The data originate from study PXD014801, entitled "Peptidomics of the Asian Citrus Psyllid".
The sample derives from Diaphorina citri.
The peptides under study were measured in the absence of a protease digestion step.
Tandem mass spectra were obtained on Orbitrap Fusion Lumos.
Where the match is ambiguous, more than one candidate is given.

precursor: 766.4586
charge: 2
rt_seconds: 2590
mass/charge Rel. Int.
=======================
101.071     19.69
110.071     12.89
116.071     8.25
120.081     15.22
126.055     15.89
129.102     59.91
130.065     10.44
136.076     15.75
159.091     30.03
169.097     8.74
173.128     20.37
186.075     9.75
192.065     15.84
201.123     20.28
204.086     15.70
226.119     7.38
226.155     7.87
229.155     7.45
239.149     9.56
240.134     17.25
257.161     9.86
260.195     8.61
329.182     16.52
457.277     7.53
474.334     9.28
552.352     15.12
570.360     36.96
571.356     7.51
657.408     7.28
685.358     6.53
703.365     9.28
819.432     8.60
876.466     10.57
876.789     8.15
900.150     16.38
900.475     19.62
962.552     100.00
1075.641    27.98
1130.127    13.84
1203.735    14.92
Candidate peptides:
#1 SLQKLPYIDTLLK: 0.99
Modifications: none; Theoretical neutral mass: 1530.9021 Da; Backbone bonds with an ion: 5 of 12; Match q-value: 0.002; Protein: Cytochrome b-c1 complex subunit 2, mitochondrial (LOC103510564, A0A3Q0J125); Location: 373-385; Precursor neutral mass: 1530.903 Da
Marked peaks:
101.07	Imm-Q
129.10	y1-H2O
136.08	Imm-Y
173.13	a2
201.12	b2
257.16	internal QK
260.20	y2
329.18	b3
457.28	b4
552.35	b5-H2O
570.36	b5
703.37	internal PYIDTL
962.55	y8
1075.64	y9
1203.74	y10